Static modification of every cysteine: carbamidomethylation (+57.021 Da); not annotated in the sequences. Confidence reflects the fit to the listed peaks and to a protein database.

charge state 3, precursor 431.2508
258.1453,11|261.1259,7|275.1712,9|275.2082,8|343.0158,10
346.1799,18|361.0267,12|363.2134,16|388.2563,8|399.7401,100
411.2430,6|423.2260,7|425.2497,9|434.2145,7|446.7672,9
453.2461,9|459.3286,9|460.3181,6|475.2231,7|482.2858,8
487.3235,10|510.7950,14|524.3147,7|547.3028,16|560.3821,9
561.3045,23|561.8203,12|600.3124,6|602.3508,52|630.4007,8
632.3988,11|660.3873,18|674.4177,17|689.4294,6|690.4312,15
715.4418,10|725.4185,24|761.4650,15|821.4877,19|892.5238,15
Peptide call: GLTGAAFNTALKK
ID confidence: 99%
Modifications: none
Formula: C58H98N16O17
Calculated mass: 1290.7296 Da
Intensity explained: 24%
Backbone bonds with an ion: 8 of 12
Taxon: Myxococcus xanthus
Neutral mass: 1290.731 Da
Residues the ladder does not order: G1-T3, A10-L11
Ions assigned:
m/z 275.2082: y2
m/z 411.2430: y7^2+
m/z 425.2497: precursor-H2O^3+
m/z 446.7672: y8^2+
m/z 453.2461: b6-H2O
m/z 459.3286: y4
m/z 482.2858: y9^2+
m/z 510.7950: y10^2+
m/z 560.3821: y5
m/z 600.3124: b7-H2O
m/z 674.4177: y6
m/z 821.4877: y7
m/z 892.5238: y8
Likely also present: M(ox)IDVLQK [z=2] - b2 261.1259, y2 275.1712, y3 388.2563, b4 475.2231, y4 487.3235, y5 602.3508

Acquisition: The material is from Myxococcus xanthus DK 1622. The sample: strain: DK1622 background; material: cells. Protein digestion was performed with trypsin. Instrument: Orbitrap Exploris 480 (fragmentation by HCD).